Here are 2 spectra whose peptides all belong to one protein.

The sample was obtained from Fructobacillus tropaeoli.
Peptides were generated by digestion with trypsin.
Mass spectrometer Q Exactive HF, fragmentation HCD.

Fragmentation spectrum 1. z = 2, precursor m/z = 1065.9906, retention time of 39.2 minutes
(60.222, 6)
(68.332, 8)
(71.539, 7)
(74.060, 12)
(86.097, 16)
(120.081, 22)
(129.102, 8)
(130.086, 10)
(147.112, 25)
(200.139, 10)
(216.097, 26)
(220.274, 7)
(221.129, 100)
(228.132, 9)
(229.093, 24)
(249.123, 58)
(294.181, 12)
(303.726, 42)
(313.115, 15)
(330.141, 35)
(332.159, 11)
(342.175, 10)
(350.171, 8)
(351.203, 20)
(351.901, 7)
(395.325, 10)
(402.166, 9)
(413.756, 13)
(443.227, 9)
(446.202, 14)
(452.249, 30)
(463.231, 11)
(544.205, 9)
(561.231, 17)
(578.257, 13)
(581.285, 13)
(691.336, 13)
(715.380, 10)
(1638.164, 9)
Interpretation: TFTNNINTYEGGTHETGFK, 0.99
Interpreted peaks: a1+ = 74.06 | immonium L/I = 86.10 | immonium F = 120.08 | y1-H2O+ = 129.10 | y1-NH3+ = 130.09 | y1+ = 147.11 | int(NI-CO) = 200.14 | int(TN) = 216.10 | a2+ = 221.13 | int(NI) = 228.13 | int(NN) = 229.09 | b2+ = 249.12 | y2+ = 294.18 | int(TNN) = 330.14 | b3-H2O+ = 332.16 | int(NNI) = 342.18 | b3+ = 350.17 | y3+ = 351.20 | int(TNNI) = 443.23 | b4-H2O+ = 446.20 | y4+ = 452.25 | b5-NH3+ = 561.23 | b5+ = 578.26 | b6+ = 691.34

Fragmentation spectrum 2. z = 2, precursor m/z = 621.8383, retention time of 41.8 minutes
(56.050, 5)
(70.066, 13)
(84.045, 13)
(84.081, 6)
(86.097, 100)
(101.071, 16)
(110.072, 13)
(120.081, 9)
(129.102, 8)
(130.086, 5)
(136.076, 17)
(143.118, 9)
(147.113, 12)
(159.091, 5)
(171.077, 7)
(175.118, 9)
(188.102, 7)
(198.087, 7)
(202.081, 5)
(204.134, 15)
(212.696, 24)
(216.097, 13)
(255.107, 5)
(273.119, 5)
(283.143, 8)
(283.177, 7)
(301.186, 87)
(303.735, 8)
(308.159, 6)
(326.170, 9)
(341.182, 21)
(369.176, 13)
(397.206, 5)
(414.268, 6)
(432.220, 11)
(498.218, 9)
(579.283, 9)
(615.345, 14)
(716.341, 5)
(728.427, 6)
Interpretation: QSGLEISNLPGK, 0.99
Interpreted peaks: immonium P = 70.07 | immonium E-H2O = 84.05 | immonium K-NH3 = 84.08 | immonium L/I = 86.10 | a1+ = 101.07 | y1-H2O+ = 129.10 | y1-NH3+ = 130.09 | y1+ = 147.11 | a2+ = 188.10 | b2-H2O+ = 198.09 | int(SN) = 202.08 | y2+ = 204.13 | b2+ = 216.10 | b3-H2O+ = 255.11 | b3+ = 273.12 | y3-H2O+ = 283.18 | y3+ = 301.19 | b4-NH3+ = 369.18 | y4+ = 414.27 | b5-NH3+ = 498.22 | y6+ = 615.35 | y7+ = 728.43

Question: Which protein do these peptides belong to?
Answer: DNA gyrase subunit B (gyrB, A0A3F3H2H0).

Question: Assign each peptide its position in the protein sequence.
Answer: TFTNNINTYEGGTHETGFK (297-315), QSGLEISNLPGK (424-435).

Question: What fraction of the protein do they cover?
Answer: 31 of its 665 residues (5%).